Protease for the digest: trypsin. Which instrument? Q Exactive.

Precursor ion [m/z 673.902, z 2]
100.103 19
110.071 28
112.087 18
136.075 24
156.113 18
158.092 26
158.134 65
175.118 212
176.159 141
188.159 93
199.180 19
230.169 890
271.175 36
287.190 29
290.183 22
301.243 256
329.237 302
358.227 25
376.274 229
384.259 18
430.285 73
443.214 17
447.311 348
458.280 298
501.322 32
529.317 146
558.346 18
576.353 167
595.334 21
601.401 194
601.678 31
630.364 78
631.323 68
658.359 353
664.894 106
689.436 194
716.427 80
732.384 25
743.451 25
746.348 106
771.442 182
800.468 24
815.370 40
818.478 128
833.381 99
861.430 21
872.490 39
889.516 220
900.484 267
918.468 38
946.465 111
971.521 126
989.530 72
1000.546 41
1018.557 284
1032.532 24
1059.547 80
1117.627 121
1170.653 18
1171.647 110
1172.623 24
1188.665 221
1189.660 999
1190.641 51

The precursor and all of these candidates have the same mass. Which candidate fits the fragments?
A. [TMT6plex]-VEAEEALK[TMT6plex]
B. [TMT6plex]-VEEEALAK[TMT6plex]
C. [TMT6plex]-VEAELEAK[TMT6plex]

[TMT6plex]-VEAELEAK[TMT6plex] (C).

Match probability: 0.99
Assigned peaks: 230.169 = intact tag, 658.359 = b(4), 447.311 = y(2), 329.237 = b(1), 458.280 = b(2), 1018.557 = y(7), 900.484 = b(6), 301.243 = a(1), 376.274 = y(1), 889.516 = y(6), 689.436 = y(4), 771.442 = b(5), 576.353 = y(3), 529.317 = b(3), 818.478 = y(5), 971.521 = b(7), 664.894 = precursor-H2O²⁺, 630.364 = a(4), 430.285 = a(2), 1000.546 = y(7)-H2O, 872.490 = y(6)-NH3, 501.322 = a(3), 743.451 = a(5), 800.468 = y(5)-H2O, 558.346 = y(3)-H2O, 443.214 = internal-EAEL